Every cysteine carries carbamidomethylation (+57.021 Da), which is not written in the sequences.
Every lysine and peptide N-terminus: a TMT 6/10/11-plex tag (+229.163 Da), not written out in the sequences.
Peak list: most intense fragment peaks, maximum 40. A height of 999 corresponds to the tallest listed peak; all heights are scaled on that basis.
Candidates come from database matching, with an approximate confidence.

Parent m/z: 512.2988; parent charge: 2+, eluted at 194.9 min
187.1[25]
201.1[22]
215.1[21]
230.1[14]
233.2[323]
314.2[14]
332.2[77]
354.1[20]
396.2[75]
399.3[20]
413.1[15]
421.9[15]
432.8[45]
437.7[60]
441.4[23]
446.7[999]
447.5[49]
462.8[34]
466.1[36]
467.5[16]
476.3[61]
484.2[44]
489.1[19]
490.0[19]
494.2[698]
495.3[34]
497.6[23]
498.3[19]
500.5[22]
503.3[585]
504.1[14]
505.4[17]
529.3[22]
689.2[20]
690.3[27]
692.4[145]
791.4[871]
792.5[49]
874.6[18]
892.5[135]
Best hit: ELGYVTL, 98%
Monoisotopic mass: 1022.5851 Da
Share of listed intensity explained: 47%
Taxon: Rattus norvegicus
Observed mass: 1022.583 Da
Residues whose order the peaks leave open: E1-G3
Annotation:
187.1[25] "unassigned"
201.1[22] "unassigned"
215.1[21] "y2-H2O+"
230.1[14] "unassigned"
233.2[323] "y2+"
314.2[14] "unassigned"
332.2[77] "y3+"
354.1[20] "unassigned"
396.2[75] "unassigned"
399.3[20] "unassigned"
413.1[15] "unassigned"
421.9[15] "unassigned"
432.8[45] "unassigned"
437.7[60] "unassigned"
441.4[23] "unassigned"
446.7[999] "unassigned"
447.5[49] "unassigned"
462.8[34] "unassigned"
466.1[36] "unassigned"
467.5[16] "unassigned"
476.3[61] "unassigned"
484.2[44] "unassigned"
489.1[19] "unassigned"
490.0[19] "unassigned"
494.2[698] "unassigned"
495.3[34] "unassigned"
497.6[23] "unassigned"
498.3[19] "unassigned"
500.5[22] "unassigned"
503.3[585] "prec-H2O++"
504.1[14] "unassigned"
505.4[17] "unassigned"
529.3[22] "b3+"
689.2[20] "unassigned"
690.3[27] "unassigned"
692.4[145] "b4+"
791.4[871] "b5+"
792.5[49] "b5+ isotope"
874.6[18] "unassigned"
892.5[135] "b6+"

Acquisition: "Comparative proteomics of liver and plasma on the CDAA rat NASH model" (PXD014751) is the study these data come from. The material is from Rattus norvegicus. The sample: strain: Han Wistar (RjHan:WI); time: 12 weeks on diet; diet: CDAA and CSAA animals mixed in one TMT plex. The sample was digested using trypsin. MS instrument: Orbitrap Fusion Lumos | fragmentation: CID. Fragment tolerance: 0.5 m/z.